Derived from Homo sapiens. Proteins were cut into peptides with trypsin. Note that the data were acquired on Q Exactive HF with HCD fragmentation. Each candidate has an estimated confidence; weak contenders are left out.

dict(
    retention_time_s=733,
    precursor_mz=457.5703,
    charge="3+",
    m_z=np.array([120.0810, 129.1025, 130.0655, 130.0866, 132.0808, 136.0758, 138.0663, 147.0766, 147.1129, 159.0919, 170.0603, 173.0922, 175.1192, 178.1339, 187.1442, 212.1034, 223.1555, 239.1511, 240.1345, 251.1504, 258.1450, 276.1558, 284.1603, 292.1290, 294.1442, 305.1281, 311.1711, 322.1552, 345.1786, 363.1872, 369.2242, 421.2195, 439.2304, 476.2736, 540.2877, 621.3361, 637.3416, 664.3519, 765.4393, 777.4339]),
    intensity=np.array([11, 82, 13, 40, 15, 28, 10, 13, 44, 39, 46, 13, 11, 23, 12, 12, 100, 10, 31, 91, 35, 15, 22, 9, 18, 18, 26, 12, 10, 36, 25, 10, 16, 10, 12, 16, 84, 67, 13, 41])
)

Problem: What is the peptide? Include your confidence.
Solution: WYQQKPGNPPR
ID confidence: 0.99
Other contenders: none in contention

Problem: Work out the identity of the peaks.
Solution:
637.3416  y6
159.0919  imm W
136.0758  imm Y
369.2242  y3
765.4393  y7
540.2877  y5
322.1552  a2
175.1192  y1

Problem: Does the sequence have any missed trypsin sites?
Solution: No.

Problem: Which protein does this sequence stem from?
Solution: Immunoglobulin lambda variable 5-52 (IGLV5-52, A0A0A0MRZ9), residues 56 to 66.